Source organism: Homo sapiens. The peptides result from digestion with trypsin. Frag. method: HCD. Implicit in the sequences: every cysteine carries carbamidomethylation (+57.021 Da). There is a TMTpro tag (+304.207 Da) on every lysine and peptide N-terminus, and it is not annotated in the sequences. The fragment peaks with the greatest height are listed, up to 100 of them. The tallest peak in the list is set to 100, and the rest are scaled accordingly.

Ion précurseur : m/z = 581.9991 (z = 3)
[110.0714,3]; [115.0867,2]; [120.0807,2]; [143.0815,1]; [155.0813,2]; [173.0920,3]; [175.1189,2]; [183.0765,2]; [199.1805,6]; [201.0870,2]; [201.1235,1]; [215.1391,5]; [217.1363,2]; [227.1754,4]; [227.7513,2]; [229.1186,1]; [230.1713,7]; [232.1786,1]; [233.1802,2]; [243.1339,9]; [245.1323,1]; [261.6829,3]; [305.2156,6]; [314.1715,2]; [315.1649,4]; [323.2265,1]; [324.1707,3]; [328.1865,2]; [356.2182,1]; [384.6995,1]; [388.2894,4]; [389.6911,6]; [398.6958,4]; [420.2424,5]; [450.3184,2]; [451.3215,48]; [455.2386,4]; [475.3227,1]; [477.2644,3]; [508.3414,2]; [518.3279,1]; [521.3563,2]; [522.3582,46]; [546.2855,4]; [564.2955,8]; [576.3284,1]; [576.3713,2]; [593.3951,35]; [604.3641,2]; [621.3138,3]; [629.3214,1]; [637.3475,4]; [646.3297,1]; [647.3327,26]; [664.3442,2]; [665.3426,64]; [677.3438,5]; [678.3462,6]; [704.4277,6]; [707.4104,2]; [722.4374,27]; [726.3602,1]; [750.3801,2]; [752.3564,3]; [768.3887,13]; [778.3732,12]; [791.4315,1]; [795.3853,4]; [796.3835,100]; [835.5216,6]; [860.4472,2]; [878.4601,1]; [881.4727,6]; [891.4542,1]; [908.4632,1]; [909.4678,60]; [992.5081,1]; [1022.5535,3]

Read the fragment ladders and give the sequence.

With a charge of 3+, the precursor at m/z 581.9991 amounts to 1742.975 Da as a neutral molecule.

From a start of water plus a proton (19.018), the y ions read from the C-terminal end:
y1 451.3215: +432.3037 = K(+304.21)
y2 522.3582: +71.0367 = A
y3 593.3951: +71.0369 = A
y4 722.4374: +129.0423 = E
y5 835.5216: +113.0842 = L/I
Gap from the last y ion to MH+: 908.46 = residues left unassigned

b ladder from the N-terminus, baseline proton = 1.007:
b1 420.2424: +419.2351 = D with the terminal +304.21
b2 477.2644: +57.0220 = G
b3 564.2955: +87.0311 = S
b4 665.3426: +101.0471 = T
b5 796.3835: +131.0409 = M
b6 909.4678: +113.0843 = L/I
b7 1022.5535: +113.0857 = L/I

The peptide matched here is DGSTMLIEAAK; its mass is calculated as 1742.973 Da. Caveat: nothing in these steps tells L from I.

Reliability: confident
Peak annotations: b5 at 796.3835 | b4 at 665.3426 | b6 at 909.4678 | y1 at 451.3215 | y2 at 522.3582 | y3 at 593.3951 | y4 at 722.4374 | b4-H2O at 647.3327 | a5 at 768.3887 | b5-H2O at 778.3732 | internal IE at 243.1339 | b3 at 564.2955 | y5 at 835.5216 | a6 at 881.4727 | internal LI-CO at 199.1805 | y4-H2O at 704.4277 | cleaved tag at 305.2156 | internal IE-CO at 215.1391 | b1 at 420.2424 | b3-H2O at 546.2855 | a4 at 637.3475 | internal LI at 227.1754 | y2^2+ at 261.6829 | internal EA-CO at 173.0920 | b2 at 477.2644 | b7 at 1022.5535 | internal EA at 201.0870 | internal AA-CO at 115.0867 | internal IEA at 314.1715 | y3-NH3 at 576.3713 | internal EA-H2O at 183.0765 | internal ML-CO at 217.1363 | b6-H2O at 891.4542 | internal AA at 143.0815 | precursor-NH3^3+ at 576.3284 | internal LIE at 356.2182 | internal ML at 245.1323